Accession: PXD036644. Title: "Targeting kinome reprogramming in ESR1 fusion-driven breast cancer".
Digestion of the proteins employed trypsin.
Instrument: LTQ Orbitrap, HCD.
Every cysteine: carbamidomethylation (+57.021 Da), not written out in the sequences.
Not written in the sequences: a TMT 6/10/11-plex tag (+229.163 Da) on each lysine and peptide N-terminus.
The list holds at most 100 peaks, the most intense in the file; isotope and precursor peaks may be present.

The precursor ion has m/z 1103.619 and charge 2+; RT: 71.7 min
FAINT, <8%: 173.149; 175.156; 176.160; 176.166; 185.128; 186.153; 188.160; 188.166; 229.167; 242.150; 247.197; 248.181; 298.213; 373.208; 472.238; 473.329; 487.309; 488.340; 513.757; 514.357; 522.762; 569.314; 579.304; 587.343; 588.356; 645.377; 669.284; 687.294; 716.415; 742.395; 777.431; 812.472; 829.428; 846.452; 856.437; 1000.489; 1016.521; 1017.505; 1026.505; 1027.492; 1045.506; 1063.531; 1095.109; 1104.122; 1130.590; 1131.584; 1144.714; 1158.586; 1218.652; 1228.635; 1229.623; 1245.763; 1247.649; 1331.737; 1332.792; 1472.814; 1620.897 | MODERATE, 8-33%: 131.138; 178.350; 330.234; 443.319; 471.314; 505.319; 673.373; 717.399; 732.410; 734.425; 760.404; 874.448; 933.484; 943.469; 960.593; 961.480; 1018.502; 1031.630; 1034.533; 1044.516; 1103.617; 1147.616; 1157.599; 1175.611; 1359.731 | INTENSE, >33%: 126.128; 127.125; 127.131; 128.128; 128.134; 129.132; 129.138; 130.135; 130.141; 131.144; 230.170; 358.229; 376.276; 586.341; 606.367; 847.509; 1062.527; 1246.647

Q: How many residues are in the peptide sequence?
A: 16 residues in total.

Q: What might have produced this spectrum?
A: QLDSSNSTIAILQTEK (prob. 0.99)

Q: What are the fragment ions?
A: y1 (376.276) | y2 (505.319) | y3 (606.367) | y4 (734.425) | y5 (847.509) | y6 (960.593) | y7 (1031.630) | y8 (1144.714) | y9 (1245.763) | y10 (1332.792) | y13 (1620.897) | b1 (358.229) | b2 (471.314) | b3 (586.341) | b4 (673.373) | b5 (760.404) | b6 (874.448) | b7 (961.480) | b8 (1062.527) | b9 (1175.611) | b10 (1246.647) | b11 (1359.731) | b12 (1472.814) | y2-18 (487.309) | y3-18 (588.356) | y4-18 (716.415) | y4-17 (717.399) | b3-17 (569.314) | b5-18 (742.395) | b6-18 (856.437) | b7-18 (943.469) | b8-18 (1044.516) | b8-17 (1045.506) | b9-18 (1157.599) | b9-17 (1158.586) | b10-18 (1228.635) | b10-17 (1229.623) | a1 (330.234) | a2 (443.319) | a4 (645.377) | a5 (732.410) | a6 (846.452) | a7 (933.484) | a8 (1034.533) | a9 (1147.616) | a10 (1218.652) | a11 (1331.737) | parent-17^2 (1095.109) | parent^2 (1103.617) | internal IA (185.128) | internal LQ (242.150) | internal IAI (298.213) | internal STIA (373.208) | internal LQTE (472.238) | tag ion (230.170) | tag reporter (126.128) | tag reporter (127.125) | tag reporter (127.131) | tag reporter (128.128) | tag reporter (128.134) | tag reporter (129.132) | tag reporter (129.138) | tag reporter (130.135) | tag reporter (130.141) | tag reporter (131.138) | tag reporter (131.144) | b3 M+1 (587.343) | b8 M+1 (1063.531) | parent^2 M+1 (1104.122) | b10 M+1 (1247.649)

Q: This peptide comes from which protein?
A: General vesicular transport factor p115 (USO1, O60763, Homo sapiens), residues 877 to 892; it is shared, with other genes numbering 1.